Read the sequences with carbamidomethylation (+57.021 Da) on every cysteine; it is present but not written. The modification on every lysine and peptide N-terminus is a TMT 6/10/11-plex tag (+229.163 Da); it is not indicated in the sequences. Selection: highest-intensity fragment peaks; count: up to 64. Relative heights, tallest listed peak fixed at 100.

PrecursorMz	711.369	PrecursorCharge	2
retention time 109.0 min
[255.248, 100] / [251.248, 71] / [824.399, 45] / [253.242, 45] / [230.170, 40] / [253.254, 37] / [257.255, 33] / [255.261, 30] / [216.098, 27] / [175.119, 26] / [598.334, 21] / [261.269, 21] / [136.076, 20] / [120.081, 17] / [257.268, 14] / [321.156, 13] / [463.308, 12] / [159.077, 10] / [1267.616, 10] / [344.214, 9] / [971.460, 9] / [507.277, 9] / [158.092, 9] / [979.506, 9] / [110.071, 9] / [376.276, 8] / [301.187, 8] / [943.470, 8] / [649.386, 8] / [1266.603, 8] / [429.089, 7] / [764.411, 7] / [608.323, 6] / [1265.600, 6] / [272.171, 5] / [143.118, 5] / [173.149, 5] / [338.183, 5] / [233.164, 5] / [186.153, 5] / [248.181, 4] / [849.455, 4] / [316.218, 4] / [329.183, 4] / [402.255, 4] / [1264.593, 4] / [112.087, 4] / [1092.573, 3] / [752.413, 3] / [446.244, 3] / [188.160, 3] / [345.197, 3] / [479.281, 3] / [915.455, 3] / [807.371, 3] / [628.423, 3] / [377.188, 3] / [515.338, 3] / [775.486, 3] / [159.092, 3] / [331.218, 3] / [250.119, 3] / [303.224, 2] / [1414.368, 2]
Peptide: NYTTDFIYR (0.99)
Molecular formula: C63[13C]4H97N14[15N]O19 | Calculated monoisotopic mass: 1420.7190 Da | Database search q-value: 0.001 | Species: Cyprinodon variegatus
Peak labels:
112.087  Imm-R-NH3
120.081  Imm-F
136.076  Imm-Y
158.092  y1-NH3
175.119  y1
230.170  intact tag
316.218  a1
321.156  y2-NH3
338.183  y2
344.214  b1
479.281  a2
507.277  b2
598.334  y4
608.323  b3
807.371  b5-NH3
824.399  b5
915.455  y7
943.470  a6
971.460  b6

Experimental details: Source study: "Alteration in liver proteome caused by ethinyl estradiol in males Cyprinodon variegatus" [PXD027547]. Organism: Cyprinodon variegatus. Recorded for this sample: run type: fraction series; material: liver; sex: male; TMT mix: 5 ethinyl estradiol 100 ng/L pools and 5 solvent control (DMSO) pools; time: 7 days exposure. Cleaved with trypsin. Mass spectrometer used: LTQ Orbitrap Elite.